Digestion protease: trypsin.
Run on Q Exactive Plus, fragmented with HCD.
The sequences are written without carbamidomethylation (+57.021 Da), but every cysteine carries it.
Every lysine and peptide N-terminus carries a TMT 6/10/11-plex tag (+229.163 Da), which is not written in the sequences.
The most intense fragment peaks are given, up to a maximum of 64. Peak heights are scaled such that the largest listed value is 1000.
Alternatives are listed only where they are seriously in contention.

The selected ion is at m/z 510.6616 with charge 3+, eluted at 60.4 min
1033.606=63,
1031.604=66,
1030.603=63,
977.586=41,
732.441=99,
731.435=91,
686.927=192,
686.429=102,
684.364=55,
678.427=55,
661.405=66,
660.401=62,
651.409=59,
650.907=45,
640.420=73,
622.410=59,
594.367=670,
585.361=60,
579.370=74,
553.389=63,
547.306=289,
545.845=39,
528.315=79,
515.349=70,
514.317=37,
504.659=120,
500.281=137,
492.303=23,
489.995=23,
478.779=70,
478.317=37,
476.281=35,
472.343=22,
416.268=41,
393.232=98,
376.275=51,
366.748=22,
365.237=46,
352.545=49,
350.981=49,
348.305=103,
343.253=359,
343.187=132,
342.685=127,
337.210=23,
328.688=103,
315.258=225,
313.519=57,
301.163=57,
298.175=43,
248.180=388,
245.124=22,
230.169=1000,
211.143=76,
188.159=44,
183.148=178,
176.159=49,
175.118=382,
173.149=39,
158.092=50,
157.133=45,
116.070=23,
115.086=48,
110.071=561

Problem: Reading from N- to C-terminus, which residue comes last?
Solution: Arginine, i.e. R.

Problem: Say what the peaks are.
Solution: y1-NH3 (158.092) | y1 (175.118) | whole tag (230.169) | int(PLS) (298.175) | a1 (315.258) | b1 (343.253) | y4++ (366.748) | precursor-H2O+++ (504.659) | y2-NH3 (515.349) | y8++ (545.845) | b3 (553.389) | y9-H2O++ (585.361) | y9++ (594.367) | b4-H2O (622.410) | b4 (640.420) | y7 (977.586)

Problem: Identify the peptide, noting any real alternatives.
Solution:
1) LPLSASSLKR | confident

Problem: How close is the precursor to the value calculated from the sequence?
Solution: The calculated m/z comes out at 510.6642, for an error of -5.0 ppm.